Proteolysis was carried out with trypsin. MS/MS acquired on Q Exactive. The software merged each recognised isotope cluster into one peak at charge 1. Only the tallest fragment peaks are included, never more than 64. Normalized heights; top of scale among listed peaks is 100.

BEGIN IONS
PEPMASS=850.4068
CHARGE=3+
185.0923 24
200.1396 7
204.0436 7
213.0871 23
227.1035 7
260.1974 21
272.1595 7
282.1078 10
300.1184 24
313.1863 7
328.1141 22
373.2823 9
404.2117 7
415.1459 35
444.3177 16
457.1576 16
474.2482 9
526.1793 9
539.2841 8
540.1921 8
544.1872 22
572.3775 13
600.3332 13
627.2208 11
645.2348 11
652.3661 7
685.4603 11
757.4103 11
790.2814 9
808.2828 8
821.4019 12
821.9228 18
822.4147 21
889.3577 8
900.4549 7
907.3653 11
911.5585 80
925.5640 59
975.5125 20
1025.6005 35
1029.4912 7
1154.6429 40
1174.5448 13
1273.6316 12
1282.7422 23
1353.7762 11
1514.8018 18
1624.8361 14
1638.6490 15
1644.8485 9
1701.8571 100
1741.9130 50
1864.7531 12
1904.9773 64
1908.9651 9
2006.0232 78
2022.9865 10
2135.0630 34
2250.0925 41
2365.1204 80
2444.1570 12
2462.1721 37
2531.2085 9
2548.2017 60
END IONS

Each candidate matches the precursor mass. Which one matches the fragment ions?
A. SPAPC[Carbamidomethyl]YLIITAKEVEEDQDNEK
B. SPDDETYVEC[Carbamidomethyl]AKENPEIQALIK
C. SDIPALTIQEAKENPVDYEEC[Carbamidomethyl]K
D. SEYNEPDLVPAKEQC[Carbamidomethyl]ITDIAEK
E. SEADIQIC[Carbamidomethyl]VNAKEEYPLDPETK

Option B, SPDDETYVEC[Carbamidomethyl]AKENPEIQALIK.

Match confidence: 0.99
Fragment ions: 260.1974 -> y2 +IK; 373.2823 -> y3 +L; 444.3177 -> y4 +A; 572.3775 -> y5 +Q; 685.4603 -> y6 +I; 911.5585 -> y8 +PE; 1025.6005 -> y9 +N; 1154.6429 -> y10 +E; 1282.7422 -> y11 +K; 1353.7762 -> y12 +A; 757.4103 -> y13(2+) +C[Carbamidomethyl]; 821.9228 -> y14(2+) +E; 1741.9130 -> y15 +V; 1904.9773 -> y16 +Y; 2006.0232 -> y17 +T; 2135.0630 -> y18 +E; 2250.0925 -> y19 +D; 2365.1204 -> y20 +D; 2462.1721 -> y21 +P; 821.4019 -> y21(3+); 185.0923 -> b2 +SP; 300.1184 -> b3 +D; 415.1459 -> b4 +D; 544.1872 -> b5 +E; 645.2348 -> b6 +T; 907.3653 -> b8 +YV; 1638.6490 -> b14; 1864.7531 -> b16 +PE; 1624.8361 -> y14-H2O; 1174.5448 -> y20-NH3(2+); 2444.1570 -> y21-H2O; 282.1078 -> b3-H2O; 526.1793 -> b5-H2O; 627.2208 -> b6-H2O; 790.2814 -> b7-H2O; 889.3577 -> b8-H2O; 200.1396 -> internal AK; 213.0871 -> internal PD; 227.1035 -> internal PE; 313.1863 -> internal IQA; 328.1141 -> internal PDD; 457.1576 -> internal PDDE; 539.2841 -> internal PEIQA; 652.3661 -> internal PEIQAL